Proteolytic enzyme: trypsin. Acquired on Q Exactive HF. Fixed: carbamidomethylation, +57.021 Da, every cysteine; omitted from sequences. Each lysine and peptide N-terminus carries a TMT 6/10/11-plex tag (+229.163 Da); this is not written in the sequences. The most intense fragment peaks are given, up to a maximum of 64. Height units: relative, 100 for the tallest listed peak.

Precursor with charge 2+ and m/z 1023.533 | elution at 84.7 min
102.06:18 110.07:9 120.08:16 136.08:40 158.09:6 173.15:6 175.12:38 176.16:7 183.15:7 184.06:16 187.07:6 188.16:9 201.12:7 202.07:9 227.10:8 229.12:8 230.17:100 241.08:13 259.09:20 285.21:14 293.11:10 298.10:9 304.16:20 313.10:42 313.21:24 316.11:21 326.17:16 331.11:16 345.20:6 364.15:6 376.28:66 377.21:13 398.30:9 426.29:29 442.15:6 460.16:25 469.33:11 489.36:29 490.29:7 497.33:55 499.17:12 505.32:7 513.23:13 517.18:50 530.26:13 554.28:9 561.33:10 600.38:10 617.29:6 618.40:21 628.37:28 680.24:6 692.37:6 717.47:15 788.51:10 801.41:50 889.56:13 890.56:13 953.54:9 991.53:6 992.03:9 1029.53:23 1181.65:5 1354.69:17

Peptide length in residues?
Residues: 16.

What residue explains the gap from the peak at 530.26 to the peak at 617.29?
With a residue mass of 87.03, serine (S) matches the gap of 87.03.

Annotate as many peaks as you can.
y1 = 175.12; y2 = 304.16; y4 = 530.26; y5 = 617.29; y7 = 801.41; y9 = 1029.53; y12 = 1354.69; b1 = 377.21; b2 = 490.29; b3 = 561.33; b4 = 692.37; y1-NH3 = 158.09; y4-NH3 = 513.23; b2-CH4SO = 426.29; b3-CH4SO = 497.33; b4-CH4SO = 628.37; b7-CH4SO = 953.54; b9-CH4SO = 1181.65; p-CH4SO^2+ = 991.53; E immonium = 102.06; tag ion = 230.17; p-CH4SO^2+ iso1 = 992.03

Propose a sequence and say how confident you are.
M[Oxidation]LAMPLDLDALSPEER
Estimated confidence: secure